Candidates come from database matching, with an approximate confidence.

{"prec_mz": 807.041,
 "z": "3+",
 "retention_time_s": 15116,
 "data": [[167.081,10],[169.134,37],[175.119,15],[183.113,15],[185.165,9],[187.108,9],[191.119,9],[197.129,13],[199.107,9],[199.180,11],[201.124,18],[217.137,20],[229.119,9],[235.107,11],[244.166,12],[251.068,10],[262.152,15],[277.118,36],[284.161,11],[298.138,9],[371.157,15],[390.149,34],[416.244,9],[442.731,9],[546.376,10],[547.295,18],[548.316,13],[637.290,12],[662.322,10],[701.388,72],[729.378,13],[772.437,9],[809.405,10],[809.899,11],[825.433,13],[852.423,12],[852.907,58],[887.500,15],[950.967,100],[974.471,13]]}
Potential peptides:
1. [Gln->pyro-Glu]-QMFEPVSC[Carbamidomethyl]TFTYLLGDRESR (90%)
Chemical formula: C106H159N27O34S2
From protein: Persulfide dioxygenase ETHE1, mitochondrial (ETHE1, O95571)
Protein's organism: Homo sapiens
Fragment ions: 175.12 is y1+ | 262.15 is y2+ | 284.16 is int(PVS) | 390.15 is b3+ | 547.30 is y4+ | 662.32 is y5+ | 729.38 is y12++ | 852.91 is y14++ | 950.97 is y16++

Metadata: The biological source of the sample is Homo sapiens. Protein digestion was performed with trypsin. Dissociation method: HCD.